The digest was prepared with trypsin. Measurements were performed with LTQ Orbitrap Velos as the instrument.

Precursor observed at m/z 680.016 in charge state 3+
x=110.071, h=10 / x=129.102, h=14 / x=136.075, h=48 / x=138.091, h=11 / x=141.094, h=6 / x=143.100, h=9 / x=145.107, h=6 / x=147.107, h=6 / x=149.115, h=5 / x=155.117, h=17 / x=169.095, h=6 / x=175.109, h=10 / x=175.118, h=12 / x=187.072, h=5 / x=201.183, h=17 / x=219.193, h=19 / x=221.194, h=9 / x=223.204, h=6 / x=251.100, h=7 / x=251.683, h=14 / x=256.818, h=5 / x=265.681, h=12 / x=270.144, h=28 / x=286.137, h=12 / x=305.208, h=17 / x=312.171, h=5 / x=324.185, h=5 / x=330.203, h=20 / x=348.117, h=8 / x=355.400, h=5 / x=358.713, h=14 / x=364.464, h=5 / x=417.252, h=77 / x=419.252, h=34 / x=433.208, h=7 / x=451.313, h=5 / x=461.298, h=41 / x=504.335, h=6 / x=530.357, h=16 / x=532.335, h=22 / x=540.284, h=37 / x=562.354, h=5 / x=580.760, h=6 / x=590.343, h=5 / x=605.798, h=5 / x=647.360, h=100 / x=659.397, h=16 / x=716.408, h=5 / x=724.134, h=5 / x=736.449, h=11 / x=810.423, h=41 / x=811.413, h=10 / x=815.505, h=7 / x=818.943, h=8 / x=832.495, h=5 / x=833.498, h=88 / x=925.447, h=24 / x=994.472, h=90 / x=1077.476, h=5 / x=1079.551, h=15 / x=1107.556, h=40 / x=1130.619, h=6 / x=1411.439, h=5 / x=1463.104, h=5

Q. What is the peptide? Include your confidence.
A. [iTRAQ8plex]-NLDYDS[Phospho]IPK[iTRAQ8plex]EGV
Confidence: almost certain
Also possible: none in contention

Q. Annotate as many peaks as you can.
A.
647.360,b3+
994.472,b6-H3PO4+
833.498,y5+
417.252,y5++
136.075,imm. Y
810.423,b4+
1107.556,b7-H3PO4+
419.252,b1+
925.447,b5+
532.335,b2+
305.208,tag ion
659.397,int. PK[iTRAQ8plex]E
530.357,int. PK[iTRAQ8plex]
286.137,y3-H2O+
736.449,y4+
175.109,y2+
1130.619,y8-H3PO4+
504.335,a2+
605.798,y8-H2O++

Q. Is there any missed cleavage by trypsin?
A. missed=1; after K9.